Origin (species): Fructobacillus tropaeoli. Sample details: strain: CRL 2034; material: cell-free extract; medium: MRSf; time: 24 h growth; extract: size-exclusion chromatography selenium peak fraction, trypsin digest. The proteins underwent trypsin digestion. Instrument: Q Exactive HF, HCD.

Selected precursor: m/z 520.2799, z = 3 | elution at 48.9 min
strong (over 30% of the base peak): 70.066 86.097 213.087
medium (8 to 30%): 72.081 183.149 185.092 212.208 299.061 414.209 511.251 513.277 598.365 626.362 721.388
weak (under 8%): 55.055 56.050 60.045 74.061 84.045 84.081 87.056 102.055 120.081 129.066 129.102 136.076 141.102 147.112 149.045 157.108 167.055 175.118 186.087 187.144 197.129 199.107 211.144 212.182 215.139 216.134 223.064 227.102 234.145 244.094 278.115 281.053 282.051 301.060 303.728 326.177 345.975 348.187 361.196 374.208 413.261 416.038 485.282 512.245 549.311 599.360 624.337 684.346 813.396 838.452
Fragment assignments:
* 60.05 = imm S
* 70.07 = imm P
* 72.08 = imm V
* 74.06 = y1++
* 84.05 = imm E-H2O
* 84.08 = imm K-NH3
* 86.10 = imm L/I
* 87.06 = imm N
* 102.06 = imm E
* 129.10 = y1-H2O+
* 136.08 = imm Y
* 147.11 = y1+
* 183.15 = int(LP-CO)
* 185.09 = int(PD-CO)
* 211.14 = int(LP)
* 213.09 = int(PD)
* 216.13 = y2-H2O+
* 234.15 = y2+
* 278.12 = int(YN)
* 348.19 = y3+
* 361.20 = y6++
* 374.21 = int(PIY)
* 414.21 = b3+
* 485.28 = a4+
* 511.25 = y4+
* 513.28 = b4+
* 598.37 = a5+
* 624.34 = y5+
* 626.36 = b5+
* 721.39 = y6+
Potential peptides:
1) RQEVLPDPIYNSK 0.99
Intensity explained: 77%; Bonds covered: 9 of 12; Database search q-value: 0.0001; Observed mass: 1557.818 Da; Order taken from the database: R1-E3, P6-D7